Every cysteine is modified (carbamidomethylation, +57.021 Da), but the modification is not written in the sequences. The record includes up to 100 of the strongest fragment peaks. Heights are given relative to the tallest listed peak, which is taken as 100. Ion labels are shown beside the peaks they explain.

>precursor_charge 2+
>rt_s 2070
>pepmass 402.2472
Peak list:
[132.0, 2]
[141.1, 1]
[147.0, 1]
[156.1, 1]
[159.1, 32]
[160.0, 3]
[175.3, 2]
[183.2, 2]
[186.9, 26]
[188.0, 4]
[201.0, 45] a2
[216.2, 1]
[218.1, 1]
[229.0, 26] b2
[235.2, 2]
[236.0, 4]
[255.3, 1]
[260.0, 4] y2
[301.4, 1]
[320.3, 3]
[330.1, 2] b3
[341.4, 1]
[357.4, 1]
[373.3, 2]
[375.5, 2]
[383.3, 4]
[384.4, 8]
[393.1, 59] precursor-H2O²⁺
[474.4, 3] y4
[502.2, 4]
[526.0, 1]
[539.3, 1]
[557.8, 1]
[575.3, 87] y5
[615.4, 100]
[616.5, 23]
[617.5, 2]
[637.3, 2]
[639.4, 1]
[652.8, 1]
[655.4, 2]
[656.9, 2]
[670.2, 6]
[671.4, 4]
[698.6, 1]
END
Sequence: DITTLLK - probable, 95%
Modifications: none
Molecular formula: C36H66N8O12
Calculated mass: 802.4800 Da
Share of listed intensity explained: 47%
Backbone bonds with an ion: 3 of 6
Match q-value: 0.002
Source protein: Adenine phosphoribosyltransferase (apt, A0A136WDQ2)
Species: Anaerotignum neopropionicum
Residues whose order the peaks leave open: D1-I2, T4-L5, L6-K7

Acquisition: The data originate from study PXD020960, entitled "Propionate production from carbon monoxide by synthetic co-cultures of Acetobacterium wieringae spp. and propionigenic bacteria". The study covers Acetobacterium wieringae and Anaerotignum neopropionicum DSM 3847. Sample details: strain: Acetobacterium wieringae strain JM + Anaerotignum neopropionicum DSM 3847; material: cell pellet; treatment: carbon monoxide with 20 mM acetate; medium: basal medium with 1 mM formate, 0.1 g/L yeast extract, 20 mM acetate, CO/N2/CO2 (50:30:20) headspace; time: day 15; extract: SDS lysate, in-gel trypsin digest; fraction: gel slice 3. Digestion protease: trypsin. The instrument in this experiment was LTQ Orbitrap; ions were fragmented by CID. Fragment tolerance: 0.5 m/z.